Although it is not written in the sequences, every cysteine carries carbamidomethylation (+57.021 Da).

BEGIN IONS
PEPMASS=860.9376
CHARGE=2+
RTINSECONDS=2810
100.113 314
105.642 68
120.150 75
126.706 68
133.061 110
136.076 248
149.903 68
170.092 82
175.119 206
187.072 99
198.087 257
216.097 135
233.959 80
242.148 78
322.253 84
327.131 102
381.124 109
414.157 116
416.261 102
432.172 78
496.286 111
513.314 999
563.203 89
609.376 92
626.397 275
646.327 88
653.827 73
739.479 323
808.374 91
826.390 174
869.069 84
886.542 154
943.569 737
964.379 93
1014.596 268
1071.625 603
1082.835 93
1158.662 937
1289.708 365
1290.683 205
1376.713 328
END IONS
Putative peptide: GGTESMSGAGFILPGAIR (0.99)
Mods: none; Elemental formula: C74H121N21O24S; Precursor mass error: -0.4 ppm; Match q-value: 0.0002; Measured neutral mass: 1719.861 Da; Termini: one end was not made by the enzyme; Order not fixed by the main ion series: G1-T3, E4-S5, G15-I17
Labelled peaks: 175.119 (y(1)), 416.261 (y(4)), 513.314 (y(5)), 626.397 (y(6)), 739.479 (y(7)), 886.542 (y(8)), 943.569 (y(9)), 1014.596 (y(10)), 1071.625 (y(11)), 1158.662 (y(12)), 1289.708 (y(13)), 216.097 (b(3)), 432.172 (b(5)), 496.286 (y(5)-17), 609.376 (y(6)-17), 198.087 (b(3)-18), 327.131 (b(4)-18), 414.157 (b(5)-18), 964.379 (b(11)-18), 242.148 (internal GAI)

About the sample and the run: The enzyme used for digestion was trypsin. Fragmentation was carried out by HCD, with Q Exactive HF as the instrument.